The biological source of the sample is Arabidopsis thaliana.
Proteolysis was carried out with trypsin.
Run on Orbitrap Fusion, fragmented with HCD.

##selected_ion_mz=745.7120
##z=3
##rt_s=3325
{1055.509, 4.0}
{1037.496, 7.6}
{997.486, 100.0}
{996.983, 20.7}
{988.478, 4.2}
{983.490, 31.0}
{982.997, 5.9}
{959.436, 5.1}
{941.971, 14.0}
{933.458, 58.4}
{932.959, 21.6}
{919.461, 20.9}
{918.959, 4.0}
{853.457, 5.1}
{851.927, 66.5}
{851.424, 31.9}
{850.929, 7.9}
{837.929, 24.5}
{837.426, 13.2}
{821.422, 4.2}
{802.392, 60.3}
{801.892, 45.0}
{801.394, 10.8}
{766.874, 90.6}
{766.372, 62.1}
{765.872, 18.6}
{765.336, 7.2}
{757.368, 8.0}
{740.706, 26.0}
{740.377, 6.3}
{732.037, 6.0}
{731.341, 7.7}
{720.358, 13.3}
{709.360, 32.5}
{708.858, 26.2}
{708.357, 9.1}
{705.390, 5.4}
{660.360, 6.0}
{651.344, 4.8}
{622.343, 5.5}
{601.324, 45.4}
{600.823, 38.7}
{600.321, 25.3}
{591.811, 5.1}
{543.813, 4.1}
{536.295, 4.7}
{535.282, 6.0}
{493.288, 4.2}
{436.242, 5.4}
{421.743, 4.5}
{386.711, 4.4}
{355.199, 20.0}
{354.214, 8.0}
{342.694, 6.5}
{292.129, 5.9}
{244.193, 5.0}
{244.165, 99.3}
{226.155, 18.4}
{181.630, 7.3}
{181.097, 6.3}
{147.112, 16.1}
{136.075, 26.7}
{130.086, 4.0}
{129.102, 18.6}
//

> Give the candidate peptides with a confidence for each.
RLREESVLTDTDDAVYQPK, 99%

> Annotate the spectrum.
[(129.102, "y1-H2O"), (130.086, "y1-NH3"), (136.075, "immonium Y"), (147.112, "y1"), (226.155, "y2-H2O"), (244.165, "y2"), (342.694, "b5 2+"), (354.214, "y3-H2O"), (355.199, "y3-NH3"), (535.282, "y4"), (591.811, "b10-NH3 2+"), (600.321, "b10 2+"), (705.390, "y6"), (708.357, "b12 2+"), (757.368, "b13-NH3 2+"), (765.872, "b13 2+"), (801.394, "b14 2+"), (850.929, "b15 2+"), (853.457, "b7-NH3")]

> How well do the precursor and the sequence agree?
Taking 745.7132 as the calculated m/z, the error equals -1.7 ppm.

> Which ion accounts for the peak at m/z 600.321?
You are looking at b10 2+ at m/z 600.321, which corresponds to the first 10 residues (RLREESVLTD), charge 2+.

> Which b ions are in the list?
b5, b10, b12, b13, b14 and b15.

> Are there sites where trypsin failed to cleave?
2, C-terminal to R1 and R3.